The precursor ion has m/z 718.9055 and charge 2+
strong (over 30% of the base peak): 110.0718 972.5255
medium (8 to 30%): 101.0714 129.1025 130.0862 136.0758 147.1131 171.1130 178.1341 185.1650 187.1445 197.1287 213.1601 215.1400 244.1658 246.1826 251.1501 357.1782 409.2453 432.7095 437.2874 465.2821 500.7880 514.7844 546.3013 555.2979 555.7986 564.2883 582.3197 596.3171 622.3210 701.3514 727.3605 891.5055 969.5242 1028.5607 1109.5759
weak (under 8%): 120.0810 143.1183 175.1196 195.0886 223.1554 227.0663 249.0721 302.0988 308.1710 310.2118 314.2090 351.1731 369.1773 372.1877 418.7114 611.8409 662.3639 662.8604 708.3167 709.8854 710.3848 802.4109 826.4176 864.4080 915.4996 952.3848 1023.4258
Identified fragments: 110.0718 is Imm-H, 972.5255 is y8, 555.7986 is y9(2+)+i, 555.2979 is y9(2+), 147.1131 is y1, 514.7844 is b9(2+), 136.0758 is Imm-Y, 187.1445 is a2, 129.1025 is y1-H2O, 246.1826 is y2, 596.3171 is b10(2+), 215.1400 is b2, 409.2453 is y3, 437.2874 is a4, 891.5055 is b8, 251.1501 is LH internal, 171.1130 is GL internal, 130.0862 is y1-NH3, 101.0714 is Imm-Q, 546.3013 is y4, 197.1287 is b2-H2O, 1109.5759 is y9, 1028.5607 is b9, 465.2821 is b4, 710.3848 is p-NH3(2+), 611.8409 is y10(2+), 195.0886 is HG internal, 143.1183 is GL-CO internal, 662.8604 is y11(2+)+i, 223.1554 is LH-CO internal, 915.4996 is y7, 802.4109 is y6, 662.3639 is y11(2+), 308.1710 is LHG internal, 310.2118 is b3-H2O
Match: LTLHGLQQHYVK
P(correct): 0.99
PTMs: none
Monoisotopic mass: 1435.7936 Da
Intensity explained: 69%
Backbone bonds with an ion: 10 of 11
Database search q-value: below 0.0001
Order not shown by the fragments: none
Further peaks fit a co-eluting peptide: EDGLADEGEYDPK, 2+, precursor 719.31. Ions: 244.1658 is y2, 302.0988 is b3, 708.3167 is y6, 952.3848 is y8, 1023.4258 is y9

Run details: The protease used was trypsin. Ions fragmented via HCD.